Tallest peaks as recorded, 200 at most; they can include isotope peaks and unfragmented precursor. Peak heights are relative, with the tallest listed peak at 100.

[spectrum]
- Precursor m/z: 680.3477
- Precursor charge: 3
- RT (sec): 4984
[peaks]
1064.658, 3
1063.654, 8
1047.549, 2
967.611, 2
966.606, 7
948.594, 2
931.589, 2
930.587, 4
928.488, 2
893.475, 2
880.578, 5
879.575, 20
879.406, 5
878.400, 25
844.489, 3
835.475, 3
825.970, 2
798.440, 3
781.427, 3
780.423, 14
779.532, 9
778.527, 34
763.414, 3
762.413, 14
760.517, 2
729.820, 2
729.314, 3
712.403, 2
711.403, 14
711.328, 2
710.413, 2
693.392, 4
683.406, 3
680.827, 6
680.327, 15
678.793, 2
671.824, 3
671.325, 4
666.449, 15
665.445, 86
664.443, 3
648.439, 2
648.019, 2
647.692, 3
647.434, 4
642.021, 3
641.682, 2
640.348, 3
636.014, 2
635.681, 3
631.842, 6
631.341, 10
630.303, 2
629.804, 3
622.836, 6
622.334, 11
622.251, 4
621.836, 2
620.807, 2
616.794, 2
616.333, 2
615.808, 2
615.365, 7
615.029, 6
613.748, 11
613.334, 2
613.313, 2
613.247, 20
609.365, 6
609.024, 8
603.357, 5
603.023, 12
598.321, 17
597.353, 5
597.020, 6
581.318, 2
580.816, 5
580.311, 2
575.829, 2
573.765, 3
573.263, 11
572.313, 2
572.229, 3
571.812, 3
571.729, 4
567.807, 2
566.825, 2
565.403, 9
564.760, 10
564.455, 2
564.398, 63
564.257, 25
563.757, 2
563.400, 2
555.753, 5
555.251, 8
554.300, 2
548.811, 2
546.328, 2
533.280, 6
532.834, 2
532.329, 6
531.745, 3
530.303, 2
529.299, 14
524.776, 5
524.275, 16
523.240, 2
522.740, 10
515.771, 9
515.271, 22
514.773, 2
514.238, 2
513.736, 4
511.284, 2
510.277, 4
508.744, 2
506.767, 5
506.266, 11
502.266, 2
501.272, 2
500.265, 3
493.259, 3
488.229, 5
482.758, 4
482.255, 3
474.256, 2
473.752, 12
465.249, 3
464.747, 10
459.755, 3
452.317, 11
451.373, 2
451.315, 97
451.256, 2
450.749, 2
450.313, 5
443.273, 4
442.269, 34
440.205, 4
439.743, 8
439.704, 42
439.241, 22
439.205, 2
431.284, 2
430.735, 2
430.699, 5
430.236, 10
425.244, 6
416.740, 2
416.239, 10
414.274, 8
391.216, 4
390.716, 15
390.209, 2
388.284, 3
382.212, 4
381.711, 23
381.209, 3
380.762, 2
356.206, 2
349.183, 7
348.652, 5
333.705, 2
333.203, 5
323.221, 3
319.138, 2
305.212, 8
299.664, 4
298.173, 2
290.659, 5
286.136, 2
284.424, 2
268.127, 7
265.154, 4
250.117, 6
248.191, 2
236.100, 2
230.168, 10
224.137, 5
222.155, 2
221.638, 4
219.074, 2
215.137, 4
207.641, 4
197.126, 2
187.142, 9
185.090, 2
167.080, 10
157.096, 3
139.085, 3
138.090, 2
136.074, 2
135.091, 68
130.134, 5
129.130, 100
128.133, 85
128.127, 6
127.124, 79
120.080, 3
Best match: [TMTpro]-HSS[Phospho]IS[Phospho]PSTLTLK[TMTpro] (0.98)
PTMs: a TMTpro tag on the N-terminus, phosphorylation on S3, phosphorylation on S5 and a TMTpro tag on K12
Chemical formula: C71[13C]14H147N17[15N]4O31P2
Calculated monoisotopic mass: 2038.0398 Da
Bond coverage: 10 of 11
Fragment ions: 127.124 [tag reporter]; 128.127 [tag reporter]; 128.133 [tag reporter]; 129.130 [tag reporter]; 130.134 [tag reporter]; 157.096 [int. PS-CO]; 167.080 [int. PS-H2O]; 185.090 [int. PS]; 187.142 [int. TL-CO]; 197.126 [int. TL-H2O]; 215.137 [int. TL]; 221.638 [b1++]; 265.154 [b2++]; 268.127 [int. PST-H2O]; 286.136 [int. PST]; 299.664 [b3-H3PO4++]; 305.212 [tag ion]; 348.652 [b3++]; 356.206 [b4-H3PO4++]; 380.762 [y4-H2O++]; 414.274 [a1]; 431.284 [y5-H2O++]; 439.704 [b5-H3PO4++]; 440.205 [b5-H3PO4++ M+1]; 442.269 [b1]; 443.273 [b1 M+1]; 451.315 [y1]; 452.317 [y1 M+1]; 488.229 [b6-H3PO4++]; 500.265 [int. PSTLT]; 501.272 [int. PSTLT M+1]; 529.299 [b2]; 530.303 [b2 M+1]; 531.745 [b7-H3PO4++]; 532.329 [y7++]; 532.834 [y7++ M+1]; 564.398 [y2]; 565.403 [y2 M+1]; 571.729 [b7-H2O++]; 572.229 [b7-H2O++ M+1]; 598.321 [b3-H3PO4]; 622.251 [b8-H2O++]; 647.434 [y3-H2O]; 647.692 [p-H3PO4+++]; 648.439 [y3-H2O M+1]; 665.445 [y3]; 666.449 [y3 M+1]; 711.403 [b4-H3PO4]; 712.403 [b4-H3PO4 M+1]; 729.314 [b10-H2O++]; 729.820 [b10-H2O++ M+1]; 760.517 [y4-H2O]; 778.527 [y4]; 779.532 [y4 M+1]; 878.400 [b5-H3PO4]; 879.406 [b5-H3PO4 M+1]; 879.575 [y5]; 880.578 [y5 M+1]; 948.594 [y6-H2O]; 966.606 [y6]; 967.611 [y6 M+1]; 1063.654 [y7]; 1064.658 [y7 M+1]

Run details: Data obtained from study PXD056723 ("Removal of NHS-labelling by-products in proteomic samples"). Species listed for the study: Homo sapiens and Bos taurus. Cleaved with trypsin. Fragmentation by HCD; spectra measured on Orbitrap Ascend.